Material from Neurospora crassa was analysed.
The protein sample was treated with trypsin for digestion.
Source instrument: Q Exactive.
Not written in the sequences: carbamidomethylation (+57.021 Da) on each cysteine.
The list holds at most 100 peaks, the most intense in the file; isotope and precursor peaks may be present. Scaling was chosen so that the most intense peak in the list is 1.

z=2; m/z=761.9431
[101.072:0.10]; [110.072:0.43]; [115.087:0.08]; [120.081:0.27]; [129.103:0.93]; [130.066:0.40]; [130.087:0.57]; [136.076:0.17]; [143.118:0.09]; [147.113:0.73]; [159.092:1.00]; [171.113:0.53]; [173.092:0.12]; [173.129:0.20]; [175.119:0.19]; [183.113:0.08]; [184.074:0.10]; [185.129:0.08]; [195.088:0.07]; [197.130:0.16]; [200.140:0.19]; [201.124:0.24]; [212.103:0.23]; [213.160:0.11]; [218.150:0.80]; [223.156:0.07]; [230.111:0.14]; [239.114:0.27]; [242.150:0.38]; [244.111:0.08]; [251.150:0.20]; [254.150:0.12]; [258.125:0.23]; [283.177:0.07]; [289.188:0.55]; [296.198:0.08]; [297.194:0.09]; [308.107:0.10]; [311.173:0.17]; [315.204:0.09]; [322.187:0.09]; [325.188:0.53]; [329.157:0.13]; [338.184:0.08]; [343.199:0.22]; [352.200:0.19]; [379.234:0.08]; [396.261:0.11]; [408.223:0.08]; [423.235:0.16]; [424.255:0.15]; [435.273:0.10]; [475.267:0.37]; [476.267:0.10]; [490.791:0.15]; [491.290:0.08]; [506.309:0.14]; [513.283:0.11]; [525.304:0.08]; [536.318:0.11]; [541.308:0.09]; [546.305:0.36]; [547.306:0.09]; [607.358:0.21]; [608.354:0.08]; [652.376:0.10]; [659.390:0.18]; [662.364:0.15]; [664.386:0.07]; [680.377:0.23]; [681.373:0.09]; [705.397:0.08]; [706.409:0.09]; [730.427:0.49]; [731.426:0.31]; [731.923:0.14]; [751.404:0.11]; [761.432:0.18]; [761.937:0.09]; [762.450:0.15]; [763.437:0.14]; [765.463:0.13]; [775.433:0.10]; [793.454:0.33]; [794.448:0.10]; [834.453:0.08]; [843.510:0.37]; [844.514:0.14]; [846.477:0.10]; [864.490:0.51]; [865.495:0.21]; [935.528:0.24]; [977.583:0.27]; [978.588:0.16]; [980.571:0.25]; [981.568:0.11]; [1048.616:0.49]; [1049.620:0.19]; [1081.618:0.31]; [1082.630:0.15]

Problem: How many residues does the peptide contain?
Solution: Residues: 15.

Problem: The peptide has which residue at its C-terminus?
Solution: K, that is, lysine.

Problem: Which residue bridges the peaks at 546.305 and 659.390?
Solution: A residue mass of 113.084, that of leucine or isoleucine (L/I), matches the observed gap of 113.085.

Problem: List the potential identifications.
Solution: LGATVTHLALAWAAK, near certain

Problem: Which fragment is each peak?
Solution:
ion	m/z
y1+	147.11
y2+	218.15
y3+	289.19
y4+	475.27
y5+	546.31
y6+	659.39
y7+	730.43
y8+	843.51
y9+	980.57
y9++	490.79
y10+	1081.62
y10++	541.31
y14++	705.40
b2+	171.11
b3+	242.15
b4+	343.20
b7+	680.38
b8+	793.45
b9+	864.49
b10+	977.58
b11+	1048.62
y1-H2O+	129.10
y1-NH3+	130.09
y2-H2O+	200.14
y2-NH3+	201.12
b4-H2O+	325.19
b5-H2O+	424.26
b6-H2O+	525.30
b7-H2O+	662.36
b9-H2O+	846.48
a2+	143.12
a4+	315.20
a7+	652.38
a8+	765.46
parent++	761.94
int(AT)	173.09
int(LA)	185.13
int(HL-CO)	223.16
int(TH)	239.11
int(HL)	251.15
int(AW)	258.13
int(HLA)	322.19
int(VTH)	338.18
int(THL)	352.20
int(THLA)	423.24
int(HLAL)	435.27
Imm-H	110.07
Imm-W	159.09
y4+ isotope	476.27
y9++ isotope	491.29
y5+ isotope	547.31
y7+ isotope	731.43
y8+ isotope	844.51
b9+ isotope	865.50
b10+ isotope	978.59
y9+ isotope	981.57
b11+ isotope	1049.62
y10+ isotope	1082.63

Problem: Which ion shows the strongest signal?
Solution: The signal at m/z 159.092 is annotated Imm-W: the immonium ion of tryptophan.

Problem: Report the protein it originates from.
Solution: Voltage-gated potassium channel beta-2 subunit (NCU02887, Q7SHL7), residues 329 to 343.

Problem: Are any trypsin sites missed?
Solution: The peptide contains none.